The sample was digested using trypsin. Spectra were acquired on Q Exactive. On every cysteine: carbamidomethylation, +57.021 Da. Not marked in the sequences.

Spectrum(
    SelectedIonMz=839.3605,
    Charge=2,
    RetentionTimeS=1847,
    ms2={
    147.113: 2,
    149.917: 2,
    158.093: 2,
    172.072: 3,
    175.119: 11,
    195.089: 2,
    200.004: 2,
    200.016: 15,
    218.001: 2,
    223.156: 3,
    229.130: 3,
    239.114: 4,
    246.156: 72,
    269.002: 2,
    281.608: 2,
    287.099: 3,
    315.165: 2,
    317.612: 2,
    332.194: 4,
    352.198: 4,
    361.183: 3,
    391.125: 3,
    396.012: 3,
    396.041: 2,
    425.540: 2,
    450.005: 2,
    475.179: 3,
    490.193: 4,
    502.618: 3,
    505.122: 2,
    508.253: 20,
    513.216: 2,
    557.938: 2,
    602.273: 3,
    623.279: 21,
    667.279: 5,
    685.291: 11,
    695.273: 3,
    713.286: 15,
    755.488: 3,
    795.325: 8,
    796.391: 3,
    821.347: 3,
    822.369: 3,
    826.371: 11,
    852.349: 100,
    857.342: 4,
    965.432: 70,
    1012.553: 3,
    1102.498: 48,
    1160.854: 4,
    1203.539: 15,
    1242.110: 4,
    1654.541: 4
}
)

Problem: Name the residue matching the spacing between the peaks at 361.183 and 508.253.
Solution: Measured gap 147.070 versus residue mass 147.068: a match to phenylalanine (F).

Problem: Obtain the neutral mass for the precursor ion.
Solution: The m/z less the proton mass (1.00728), all multiplied by 2, is 1676.706 Da.

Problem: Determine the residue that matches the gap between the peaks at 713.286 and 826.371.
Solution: The residue matching the gap of 113.085 is leucine or isoleucine (L/I), residue mass 113.084.

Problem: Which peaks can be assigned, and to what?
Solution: y1-17 158.093, internal NG 172.072, y1 175.119, y2-17 229.130, internal TH 239.114, y2 246.156, internal NGD 287.099, internal THL 352.198, y3 361.183, b5 475.179, y4 508.253, y11(2+) 602.273, y5 623.279, a7 685.291, b7-18 695.273, b7 713.286, y7 795.325, b8 826.371, y8 852.349, y9 965.432, y10 1102.498, y11 1203.539

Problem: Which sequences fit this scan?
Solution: STNGDTHLGGDDFDAR
Estimated probability: 99%

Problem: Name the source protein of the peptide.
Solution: Chaperone protein DnaK (dnaK, A0A0B7GVT9, Treponema phagedenis), residues 214 to 229.

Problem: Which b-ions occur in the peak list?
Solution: b5, b7 and b8.

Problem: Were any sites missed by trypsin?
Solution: None were missed.

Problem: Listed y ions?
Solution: y1, y2, y3, y4, y5, y7, y8, y9, y10 and y11.